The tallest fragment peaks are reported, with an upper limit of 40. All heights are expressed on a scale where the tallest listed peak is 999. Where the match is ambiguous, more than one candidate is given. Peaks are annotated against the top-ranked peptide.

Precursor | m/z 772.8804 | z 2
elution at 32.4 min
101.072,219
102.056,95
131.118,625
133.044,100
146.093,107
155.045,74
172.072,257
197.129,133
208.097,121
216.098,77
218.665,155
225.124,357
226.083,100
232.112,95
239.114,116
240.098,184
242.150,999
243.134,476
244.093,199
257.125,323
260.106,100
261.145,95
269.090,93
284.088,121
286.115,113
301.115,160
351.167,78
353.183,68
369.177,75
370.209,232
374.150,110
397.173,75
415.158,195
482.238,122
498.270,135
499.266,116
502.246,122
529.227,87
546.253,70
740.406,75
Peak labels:
101.072: imm(Q)
102.056: imm(E)
133.044: imm(C(cam))
225.124: b2-NH3
242.150: b2
243.134: y2-H2O
261.145: y2
286.115: int NGN
301.115: int GNE
353.183: b3-NH3
370.209: b3
374.150: int C[Carbamidomethyl]VN
415.158: int NGNE
498.270: b4
499.266: int QQK[GG]
502.246: int K[GG]C[Carbamidomethyl]V
529.227: y5-NH3
546.253: y5
740.406: b5
Rank 1: LQQQK[GG]C[Carbamidomethyl]VNGNEL
Assignment confidence: near certain, 99%
Mods: a diglycine remnant of ubiquitin on K5 and carbamidomethylation on C6
Elemental formula: C62H105N21O23S
Monoisotopic mass: 1543.7413 Da
Error: +3.2 ppm
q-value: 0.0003
Protein: Mini-chromosome maintenance complex-binding protein (MCMBP, Q9BTE3)
Residues: 631-642
Taxon: Homo sapiens
Residues the ladder does not order: L1-Q2, C6-V7, N8-N10, E11-L12

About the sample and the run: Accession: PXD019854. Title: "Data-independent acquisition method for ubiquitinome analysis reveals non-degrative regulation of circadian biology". Taxonomy: Homo sapiens. Proteolysis: trypsin. Recorded with HCD fragmentation (instrument: Q Exactive).